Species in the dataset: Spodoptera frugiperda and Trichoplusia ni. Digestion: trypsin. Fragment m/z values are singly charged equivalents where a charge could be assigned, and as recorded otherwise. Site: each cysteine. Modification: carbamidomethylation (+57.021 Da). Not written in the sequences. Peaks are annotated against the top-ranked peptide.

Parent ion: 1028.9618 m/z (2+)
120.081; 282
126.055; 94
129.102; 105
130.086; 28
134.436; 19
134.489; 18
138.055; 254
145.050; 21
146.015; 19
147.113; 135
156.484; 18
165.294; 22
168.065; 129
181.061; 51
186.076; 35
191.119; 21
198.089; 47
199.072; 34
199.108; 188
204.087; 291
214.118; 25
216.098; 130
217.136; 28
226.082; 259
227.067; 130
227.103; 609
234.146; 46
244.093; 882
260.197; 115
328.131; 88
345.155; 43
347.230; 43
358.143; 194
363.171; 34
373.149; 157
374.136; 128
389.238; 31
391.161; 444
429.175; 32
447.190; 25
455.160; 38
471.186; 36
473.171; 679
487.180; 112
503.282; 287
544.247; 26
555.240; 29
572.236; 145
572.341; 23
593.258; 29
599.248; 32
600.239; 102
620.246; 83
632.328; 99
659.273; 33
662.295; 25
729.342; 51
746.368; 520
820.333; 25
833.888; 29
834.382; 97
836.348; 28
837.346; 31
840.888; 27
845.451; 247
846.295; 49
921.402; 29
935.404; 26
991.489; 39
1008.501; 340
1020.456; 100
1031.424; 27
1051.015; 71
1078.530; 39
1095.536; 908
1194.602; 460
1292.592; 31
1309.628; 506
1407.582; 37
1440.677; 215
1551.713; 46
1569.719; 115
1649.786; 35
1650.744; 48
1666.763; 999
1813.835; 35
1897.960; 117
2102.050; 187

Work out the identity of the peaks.
y1 +K (147.113) | y2 +I (260.197) | y3 +E (389.238) | y4 +N (503.282) | y5 +E (632.328) | y6 +N (746.368) | y8 +YV (1008.501) | y9 +S (1095.536) | y10 +V (1194.602) | y11 +D (1309.628) | y12 +M (1440.677) | y13 +E (1569.719) | y14 +P (1666.763) | y14++ (833.888) | y15 +F (1813.835) | b2 +QD (244.093) | b3 +F (391.161) | y1-H2O (129.102) | y1-NH3 (130.086) | y6-NH3 (729.342) | y11-NH3 (1292.592) | y13-H2O (1551.713) | b2-H2O (226.082) | b2-NH3 (227.067) | b3-H2O (373.149) | b3-NH3 (374.136) | b4-NH3 (471.186) | b5-H2O (599.248) | b7-NH3 (846.295) | b9-H2O (1031.424) | b12-H2O (1407.582) | a2 (216.098) | prec-NH3++ (1020.456) | int(PE-CO) (199.108) | int(VN) (214.118) | int(PE) (227.103) | int(PEM) (358.143) | int(PEMD) (473.171) | int(NENE) (487.180) | int(PEMDV) (572.236) | int(PEMDVS) (659.273) | imm(F) (120.081)

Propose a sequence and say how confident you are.
  QDFPEMDVSYVNENEIK (prob. 0.99)

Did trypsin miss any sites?
It has none.

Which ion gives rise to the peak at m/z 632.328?
It is y5 at m/z 632.328: the last 5 residues (ENEIK), charge 1+.

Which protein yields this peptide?
Protein PBDC1 (LOC113505832, A0A7E5WVB2, Trichoplusia ni), residues 59 to 75.